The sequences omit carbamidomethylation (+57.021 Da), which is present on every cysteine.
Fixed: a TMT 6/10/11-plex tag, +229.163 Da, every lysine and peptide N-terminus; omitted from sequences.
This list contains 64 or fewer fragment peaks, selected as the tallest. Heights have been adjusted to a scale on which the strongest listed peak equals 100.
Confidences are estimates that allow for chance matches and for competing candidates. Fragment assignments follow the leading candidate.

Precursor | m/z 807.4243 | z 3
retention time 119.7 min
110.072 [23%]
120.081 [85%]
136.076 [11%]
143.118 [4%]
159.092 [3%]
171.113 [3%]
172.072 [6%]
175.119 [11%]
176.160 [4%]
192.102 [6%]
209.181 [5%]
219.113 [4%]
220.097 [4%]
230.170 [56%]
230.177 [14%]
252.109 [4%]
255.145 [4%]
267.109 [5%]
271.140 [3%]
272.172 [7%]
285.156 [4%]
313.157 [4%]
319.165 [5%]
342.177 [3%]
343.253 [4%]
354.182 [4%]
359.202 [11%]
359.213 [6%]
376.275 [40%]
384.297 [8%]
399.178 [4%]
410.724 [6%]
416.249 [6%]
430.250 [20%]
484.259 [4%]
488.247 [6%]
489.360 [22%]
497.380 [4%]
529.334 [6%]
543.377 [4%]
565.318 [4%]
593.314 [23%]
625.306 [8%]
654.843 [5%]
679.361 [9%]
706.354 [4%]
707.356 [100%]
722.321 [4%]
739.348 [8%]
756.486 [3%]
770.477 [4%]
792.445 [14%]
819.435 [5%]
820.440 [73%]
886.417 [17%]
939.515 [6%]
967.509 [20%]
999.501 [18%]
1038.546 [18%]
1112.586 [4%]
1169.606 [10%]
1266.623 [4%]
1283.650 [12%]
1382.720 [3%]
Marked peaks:
175.119  y1+ +R
272.172  y2+ +P
359.202  y3+ +S
488.247  y4+ +E
625.306  y5+ +H
313.157  y5++
739.348  y6+ +N
886.417  y7+ +F
999.501  y8+ +L
1112.586  y9+ +I
1169.606  y10+ +G
1283.650  y11+ +N
1382.720  y12+ +V
359.213  b1+ +E
430.250  b2+ +A
593.314  b3+ +Y
707.356  b4+ +N
820.440  b5+ +L
967.509  b6+ +F
1038.546  b7+ +A
255.145  y2-NH3+
342.177  y3-NH3+
722.321  y6-NH3+
1266.623  y11-NH3+
565.318  a3+
679.361  a4+
792.445  a5+
939.515  a6+
143.118  int AV-CO
171.113  int AV
172.072  int NG
219.113  int FA
252.109  int NH
267.109  int HE
271.140  int VNG
285.156  int AVN
399.178  int FNH
110.072  immonium H
120.081  immonium F
136.076  immonium Y
230.170  intact tag
Best candidate: EAYNLFAVNGILFNHESPR
ID confidence: very high, 99%
Modified residues: only the fixed ones | Share of listed intensity explained: 79% | Bonds covered: 18 of 18 | Order not fixed by the main ion series: none

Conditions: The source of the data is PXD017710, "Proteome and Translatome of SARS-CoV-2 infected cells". Sample origin: Homo sapiens. Sample conditions: run type: fraction series; material: cells; fraction: 7. Digestion was done with trypsin. Spectra were acquired by HCD fragmentation; the instrument was Q Exactive HF.